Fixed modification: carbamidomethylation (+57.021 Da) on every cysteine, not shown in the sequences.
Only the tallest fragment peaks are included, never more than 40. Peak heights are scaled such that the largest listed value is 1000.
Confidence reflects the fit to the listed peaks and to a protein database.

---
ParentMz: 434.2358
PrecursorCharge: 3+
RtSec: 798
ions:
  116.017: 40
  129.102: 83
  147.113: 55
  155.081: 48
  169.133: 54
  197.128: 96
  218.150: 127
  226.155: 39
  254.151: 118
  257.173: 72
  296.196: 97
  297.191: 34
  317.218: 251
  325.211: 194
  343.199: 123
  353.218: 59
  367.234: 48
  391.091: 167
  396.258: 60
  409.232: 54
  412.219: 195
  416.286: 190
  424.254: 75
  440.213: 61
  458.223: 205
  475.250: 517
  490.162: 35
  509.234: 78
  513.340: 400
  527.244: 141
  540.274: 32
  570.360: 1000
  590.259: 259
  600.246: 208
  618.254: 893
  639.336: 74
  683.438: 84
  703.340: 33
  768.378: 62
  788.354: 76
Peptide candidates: {"KVDDCIGPVVAK": "firm"}
Modified residues: only the fixed ones; Molecular formula: C56H97N15O18S; Theoretical neutral mass: 1299.6857 Da; Precursor mass error: -0.1 ppm; Matched intensity: 75%; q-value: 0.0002; Stretches of unproven order: K1-D3
Fragment ions:
y1 +K 147.113
y2 +A 218.150
y3 +V 317.218
y4 +V 416.286
y5 +P 513.340
y5++ 257.173
y6 +G 570.360
y7 +I 683.438
b3 +KVD 343.199
b4 +D 458.223
b5 +C 618.254
b7 +IG 788.354
y1-H2O 129.102
b4-H2O 440.213
b5-H2O 600.246
a5 590.259
GP internal 155.081
PV-CO internal 169.133
PV internal 197.128
GPV internal 254.151
PVV internal 296.196
GPVV internal 353.218
IGPV internal 367.234
DDC internal 391.091
VDDC internal 490.162

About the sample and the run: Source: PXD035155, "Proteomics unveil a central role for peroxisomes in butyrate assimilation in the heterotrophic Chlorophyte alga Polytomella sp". The sample was sourced from Polytomella sp. SAG 198.80. The sample: strain: SAG 198.80; material: cells; medium: HAP medium with acetate (1 gC/L); time: exponential growth phase. Proteins were proteolysed with trypsin. Spectra from Q Exactive HF.